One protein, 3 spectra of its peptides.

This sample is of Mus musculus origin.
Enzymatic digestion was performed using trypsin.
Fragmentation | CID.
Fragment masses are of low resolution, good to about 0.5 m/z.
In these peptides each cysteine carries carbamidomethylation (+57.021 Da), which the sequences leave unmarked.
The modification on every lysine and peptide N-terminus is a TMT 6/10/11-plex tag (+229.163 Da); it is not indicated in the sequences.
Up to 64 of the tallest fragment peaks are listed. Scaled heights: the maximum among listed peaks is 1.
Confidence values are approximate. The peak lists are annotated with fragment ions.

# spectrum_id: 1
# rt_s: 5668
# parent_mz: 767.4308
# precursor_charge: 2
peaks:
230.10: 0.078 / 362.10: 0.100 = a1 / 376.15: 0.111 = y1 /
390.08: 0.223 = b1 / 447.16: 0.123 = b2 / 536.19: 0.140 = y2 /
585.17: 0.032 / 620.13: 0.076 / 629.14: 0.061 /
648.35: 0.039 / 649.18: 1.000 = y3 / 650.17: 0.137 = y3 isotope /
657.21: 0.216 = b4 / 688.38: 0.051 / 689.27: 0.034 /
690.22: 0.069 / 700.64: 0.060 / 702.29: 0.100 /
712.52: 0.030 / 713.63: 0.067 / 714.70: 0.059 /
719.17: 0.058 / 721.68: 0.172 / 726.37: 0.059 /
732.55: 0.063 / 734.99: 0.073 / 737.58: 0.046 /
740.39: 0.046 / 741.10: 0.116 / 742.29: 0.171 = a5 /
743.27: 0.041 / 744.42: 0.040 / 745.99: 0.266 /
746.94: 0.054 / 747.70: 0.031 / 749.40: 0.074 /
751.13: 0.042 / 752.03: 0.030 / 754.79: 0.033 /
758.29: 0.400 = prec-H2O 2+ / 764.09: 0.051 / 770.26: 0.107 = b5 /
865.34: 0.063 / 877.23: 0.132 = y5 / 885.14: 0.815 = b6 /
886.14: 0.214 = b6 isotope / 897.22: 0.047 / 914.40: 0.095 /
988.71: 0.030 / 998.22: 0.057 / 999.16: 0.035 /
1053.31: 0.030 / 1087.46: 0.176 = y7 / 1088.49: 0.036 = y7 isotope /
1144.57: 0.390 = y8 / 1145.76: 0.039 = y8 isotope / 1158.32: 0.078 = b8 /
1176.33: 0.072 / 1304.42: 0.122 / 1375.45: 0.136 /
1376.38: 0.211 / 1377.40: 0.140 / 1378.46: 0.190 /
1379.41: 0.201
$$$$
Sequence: CGPLIDLCK - secure

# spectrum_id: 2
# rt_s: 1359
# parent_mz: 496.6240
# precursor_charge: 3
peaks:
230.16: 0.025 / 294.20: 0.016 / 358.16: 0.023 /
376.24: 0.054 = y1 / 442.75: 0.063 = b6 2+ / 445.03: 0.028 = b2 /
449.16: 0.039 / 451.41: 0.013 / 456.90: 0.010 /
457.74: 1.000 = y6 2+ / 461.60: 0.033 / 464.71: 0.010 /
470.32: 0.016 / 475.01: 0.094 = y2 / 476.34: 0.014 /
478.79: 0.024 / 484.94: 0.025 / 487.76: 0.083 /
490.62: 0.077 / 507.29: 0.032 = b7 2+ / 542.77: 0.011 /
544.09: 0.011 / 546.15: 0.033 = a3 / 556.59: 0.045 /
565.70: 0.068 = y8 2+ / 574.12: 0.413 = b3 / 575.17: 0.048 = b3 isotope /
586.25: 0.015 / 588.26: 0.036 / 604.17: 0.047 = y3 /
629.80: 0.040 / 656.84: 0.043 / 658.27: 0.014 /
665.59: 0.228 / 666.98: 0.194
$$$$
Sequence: QSEPGREVK - secure

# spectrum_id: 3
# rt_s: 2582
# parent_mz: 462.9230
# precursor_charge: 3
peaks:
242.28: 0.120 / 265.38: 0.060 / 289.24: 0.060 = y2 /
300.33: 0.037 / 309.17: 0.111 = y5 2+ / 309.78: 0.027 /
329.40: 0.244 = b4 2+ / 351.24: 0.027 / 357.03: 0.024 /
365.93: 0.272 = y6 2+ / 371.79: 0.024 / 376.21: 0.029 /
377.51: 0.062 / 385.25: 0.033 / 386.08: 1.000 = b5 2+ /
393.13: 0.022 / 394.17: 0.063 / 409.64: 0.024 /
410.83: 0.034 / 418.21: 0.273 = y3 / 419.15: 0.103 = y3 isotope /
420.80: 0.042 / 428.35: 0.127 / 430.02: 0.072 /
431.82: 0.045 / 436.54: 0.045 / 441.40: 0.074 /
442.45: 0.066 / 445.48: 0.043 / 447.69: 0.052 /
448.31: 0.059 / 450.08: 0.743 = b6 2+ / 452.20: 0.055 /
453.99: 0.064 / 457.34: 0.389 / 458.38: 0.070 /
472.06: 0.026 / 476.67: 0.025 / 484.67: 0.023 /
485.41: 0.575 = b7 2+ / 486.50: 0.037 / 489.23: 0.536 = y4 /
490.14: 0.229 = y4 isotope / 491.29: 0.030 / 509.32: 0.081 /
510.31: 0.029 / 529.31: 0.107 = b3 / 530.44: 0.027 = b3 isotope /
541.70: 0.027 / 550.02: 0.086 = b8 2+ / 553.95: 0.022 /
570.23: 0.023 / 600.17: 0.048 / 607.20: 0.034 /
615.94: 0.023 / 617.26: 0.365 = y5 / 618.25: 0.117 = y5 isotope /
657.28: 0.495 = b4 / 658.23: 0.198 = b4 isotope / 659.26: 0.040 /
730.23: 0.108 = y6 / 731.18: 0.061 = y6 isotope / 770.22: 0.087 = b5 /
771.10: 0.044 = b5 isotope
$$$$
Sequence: EVAQLQAENR - secure

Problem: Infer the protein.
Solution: Threonine--tRNA ligase 2, cytoplasmic (Tars3, Q8BLY2).

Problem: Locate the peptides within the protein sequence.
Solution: EVAQLQAENR (53-62), QSEPGREVK (107-115), CGPLIDLCK (321-329).

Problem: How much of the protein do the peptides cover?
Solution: They cover 4% of the protein, 28 of its 790 residues.